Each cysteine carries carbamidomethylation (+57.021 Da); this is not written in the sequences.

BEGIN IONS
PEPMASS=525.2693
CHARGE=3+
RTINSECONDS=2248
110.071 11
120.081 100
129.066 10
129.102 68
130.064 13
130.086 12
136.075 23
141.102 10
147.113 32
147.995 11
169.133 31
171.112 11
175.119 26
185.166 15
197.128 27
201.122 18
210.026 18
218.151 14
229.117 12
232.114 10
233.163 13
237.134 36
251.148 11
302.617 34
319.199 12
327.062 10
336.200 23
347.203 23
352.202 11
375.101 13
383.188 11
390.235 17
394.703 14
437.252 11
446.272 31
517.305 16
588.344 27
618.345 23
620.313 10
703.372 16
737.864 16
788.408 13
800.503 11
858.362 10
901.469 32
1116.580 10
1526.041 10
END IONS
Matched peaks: y(1) +K (147.11); y(2) +A (218.15); y(3) +T (319.20); y(4) +A (390.24); y(6) +DL (618.35); y(13) 2+ (737.86); b(2) +VH (237.13); b(3) +V (336.20); b(4) +T (437.25); y(1)-H2O (129.10); y(1)-NH3 (130.09); y(2)-NH3 (201.12); imm. H (110.07); imm. F (120.08)
Leading candidate: VHVTQEDFDLATAK, probability 99%
Mass error: +4.9 ppm
Matched intensity: 42%
Bonds covered: 9 of 13
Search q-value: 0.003
Protein: 26S proteasome regulatory subunit 8 homolog (ASPBRDRAFT_114682, A0A1L9UYZ9)
Position in protein: 359-372
Organism: Aspergillus brasiliensis

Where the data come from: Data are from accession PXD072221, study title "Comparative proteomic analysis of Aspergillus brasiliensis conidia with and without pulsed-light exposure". The sample originates from Aspergillus brasiliensis CBS 101740. Conditions of this sample: strain: CBS 101740; material: conidia; treatment: pulsed light; dose: 1.24 J/cm2. Enzymatic digestion was performed using trypsin. Instrument: Q Exactive HF.